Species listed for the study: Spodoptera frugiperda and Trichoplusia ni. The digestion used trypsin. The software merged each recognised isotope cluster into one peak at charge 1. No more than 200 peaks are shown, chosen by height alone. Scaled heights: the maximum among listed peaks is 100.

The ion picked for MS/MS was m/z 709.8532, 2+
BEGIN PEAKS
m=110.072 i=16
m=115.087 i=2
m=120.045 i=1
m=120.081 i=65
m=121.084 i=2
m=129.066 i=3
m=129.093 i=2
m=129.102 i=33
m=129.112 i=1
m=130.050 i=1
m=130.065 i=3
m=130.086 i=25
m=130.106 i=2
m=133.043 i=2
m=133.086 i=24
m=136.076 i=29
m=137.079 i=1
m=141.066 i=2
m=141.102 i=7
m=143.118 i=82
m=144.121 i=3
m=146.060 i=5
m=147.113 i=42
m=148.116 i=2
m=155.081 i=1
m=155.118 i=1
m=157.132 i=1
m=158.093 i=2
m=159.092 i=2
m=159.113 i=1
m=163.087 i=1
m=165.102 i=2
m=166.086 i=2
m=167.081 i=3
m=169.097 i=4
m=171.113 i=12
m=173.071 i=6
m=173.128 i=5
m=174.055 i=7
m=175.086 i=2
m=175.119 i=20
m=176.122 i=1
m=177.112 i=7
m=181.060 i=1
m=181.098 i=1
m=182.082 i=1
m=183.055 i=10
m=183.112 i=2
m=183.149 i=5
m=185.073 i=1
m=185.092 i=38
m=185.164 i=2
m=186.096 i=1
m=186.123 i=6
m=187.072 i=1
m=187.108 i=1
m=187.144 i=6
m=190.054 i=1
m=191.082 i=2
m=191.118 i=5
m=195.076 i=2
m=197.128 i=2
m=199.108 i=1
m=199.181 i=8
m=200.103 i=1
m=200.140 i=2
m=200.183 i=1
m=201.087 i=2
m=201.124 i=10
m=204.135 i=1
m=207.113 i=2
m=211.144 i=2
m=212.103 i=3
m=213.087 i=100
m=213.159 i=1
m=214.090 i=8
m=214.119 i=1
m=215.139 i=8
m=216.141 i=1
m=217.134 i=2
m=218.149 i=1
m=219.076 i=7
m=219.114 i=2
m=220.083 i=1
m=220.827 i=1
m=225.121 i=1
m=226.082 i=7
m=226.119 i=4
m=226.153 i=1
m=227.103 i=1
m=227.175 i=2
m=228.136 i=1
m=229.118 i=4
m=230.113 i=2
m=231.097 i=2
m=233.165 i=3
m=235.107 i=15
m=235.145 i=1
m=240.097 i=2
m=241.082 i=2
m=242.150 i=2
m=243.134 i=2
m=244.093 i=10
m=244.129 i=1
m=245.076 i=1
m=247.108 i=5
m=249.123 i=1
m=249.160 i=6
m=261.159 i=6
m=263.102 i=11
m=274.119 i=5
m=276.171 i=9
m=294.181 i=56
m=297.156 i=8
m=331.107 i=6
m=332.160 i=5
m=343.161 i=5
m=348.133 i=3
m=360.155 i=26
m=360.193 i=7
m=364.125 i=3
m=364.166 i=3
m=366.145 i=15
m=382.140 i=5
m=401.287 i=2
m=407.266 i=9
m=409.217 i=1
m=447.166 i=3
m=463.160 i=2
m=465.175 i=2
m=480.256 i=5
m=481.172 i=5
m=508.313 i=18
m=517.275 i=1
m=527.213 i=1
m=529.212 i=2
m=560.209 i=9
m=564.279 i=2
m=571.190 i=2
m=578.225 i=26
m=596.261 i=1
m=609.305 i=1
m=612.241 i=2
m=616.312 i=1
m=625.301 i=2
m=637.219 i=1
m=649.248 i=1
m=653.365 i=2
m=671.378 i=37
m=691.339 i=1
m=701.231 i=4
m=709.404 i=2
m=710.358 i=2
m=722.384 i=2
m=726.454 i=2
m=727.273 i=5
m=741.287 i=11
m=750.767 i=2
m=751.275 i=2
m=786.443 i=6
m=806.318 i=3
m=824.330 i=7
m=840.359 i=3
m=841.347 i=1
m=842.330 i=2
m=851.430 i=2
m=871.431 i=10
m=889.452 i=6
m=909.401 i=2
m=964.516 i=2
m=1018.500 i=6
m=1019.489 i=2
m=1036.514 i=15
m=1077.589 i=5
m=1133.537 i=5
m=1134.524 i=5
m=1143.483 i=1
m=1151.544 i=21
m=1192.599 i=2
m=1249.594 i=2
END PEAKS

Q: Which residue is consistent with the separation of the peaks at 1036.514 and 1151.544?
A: Delta = 115.030; match: aspartate (D) (residue mass 115.027).

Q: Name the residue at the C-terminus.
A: It is lysine (K).

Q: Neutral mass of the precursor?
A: 1417.692 Da; that is (m/z − 1.00728) times 2.

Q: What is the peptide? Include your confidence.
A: GIPDFW[Dioxidation]YTIFK
ID confidence: 90%

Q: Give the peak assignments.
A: 213.087 -> int. PD | 143.118 -> a2 | 120.081 -> immonium F | 294.181 -> y2 | 147.113 -> y1 | 185.092 -> int. PD-CO | 671.378 -> y5 | 129.102 -> y1-H2O | 136.076 -> immonium Y | 578.225 -> int. PDFW[Dioxidation] | 360.155 -> int. PDF | 130.086 -> y1-NH3 | 1151.544 -> y8 | 508.313 -> y4 | 1036.514 -> y7 | 366.145 -> int. FW[Dioxidation] | 235.107 -> int. DF-CO | 171.113 -> b2 | 263.102 -> int. DF | 741.287 -> int. PDFW[Dioxidation]Y | 871.431 -> y6-H2O | 276.171 -> y2-H2O | 407.266 -> y3 | 215.139 -> int. TI | 214.090 -> int. PD M+1 | 261.159 -> int. IF | 187.144 -> int. TI-CO | 889.452 -> y6 | 1018.500 -> y7-H2O | 382.140 -> int. W[Dioxidation]Y | 1134.524 -> y8-NH3 | 481.172 -> int. DFW[Dioxidation] | 183.149 -> int. IP-CO | 1133.537 -> y8-H2O | 144.121 -> a2 M+1 | 233.165 -> int. IF-CO | 159.092 -> immonium W | 211.144 -> int. IP | 121.084 -> immonium F M+1 | 197.128 -> int. TI-H2O | 529.212 -> int. FW[Dioxidation]Y | 1019.489 -> y7-NH3 | 148.116 -> y1 M+1 | 653.365 -> y5-H2O | 186.096 -> int. PD-CO M+1 | 216.141 -> int. TI M+1 | 137.079 -> immonium Y M+1

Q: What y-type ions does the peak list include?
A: y1, y2, y3, y4, y5, y6, y7 and y8.

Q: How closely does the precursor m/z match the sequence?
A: By calculation the m/z is 709.8532, which means an error of 0.0 ppm.